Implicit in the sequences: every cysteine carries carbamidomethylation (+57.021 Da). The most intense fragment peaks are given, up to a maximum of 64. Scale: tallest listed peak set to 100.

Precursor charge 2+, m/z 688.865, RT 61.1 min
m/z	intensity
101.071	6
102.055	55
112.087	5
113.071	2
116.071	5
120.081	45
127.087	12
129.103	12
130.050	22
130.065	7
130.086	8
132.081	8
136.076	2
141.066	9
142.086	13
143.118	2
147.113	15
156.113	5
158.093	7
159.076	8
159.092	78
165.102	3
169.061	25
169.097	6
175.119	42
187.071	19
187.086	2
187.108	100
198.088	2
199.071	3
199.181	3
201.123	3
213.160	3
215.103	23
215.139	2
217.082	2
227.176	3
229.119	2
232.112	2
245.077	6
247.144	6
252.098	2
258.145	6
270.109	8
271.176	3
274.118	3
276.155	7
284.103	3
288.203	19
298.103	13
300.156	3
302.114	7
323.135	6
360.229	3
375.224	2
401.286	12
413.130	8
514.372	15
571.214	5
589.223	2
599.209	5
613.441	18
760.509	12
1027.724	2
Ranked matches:
1. EGEDWFVLILR, probability 0.99
Modified residues: none
Intensity explained: 57%
Observed mass: 1375.715 Da
Order taken from the database: E1-G2, E3-W5
Interpreted peaks: 175.119 y1, 288.203 y2, 401.286 y3, 514.372 y4, 613.441 y5, 760.509 y6, 187.071 b2, 158.093 y1-NH3, 271.176 y2-NH3, 169.061 b2-H2O, 298.103 b3-H2O, 413.130 b4-H2O, 599.209 b5-H2O, 102.055 a1, 159.076 a2, 199.181 internal-LI-CO, 213.160 internal-VL, 217.082 internal-ED-CO, 227.176 internal-LI, 245.077 internal-ED, 247.144 internal-FV, 274.118 internal-DW-CO, 302.114 internal-DW, 360.229 internal-FVL, 112.087 immonium R-NH3, 120.081 immonium F, 159.092 immonium W

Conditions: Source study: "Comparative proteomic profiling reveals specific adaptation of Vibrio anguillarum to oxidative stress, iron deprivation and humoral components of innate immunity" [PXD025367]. Experimental condition: organism: Vibrio anguillarum. Enzymatic digestion was performed using trypsin. Instrument = Q Exactive; fragmentation = HCD.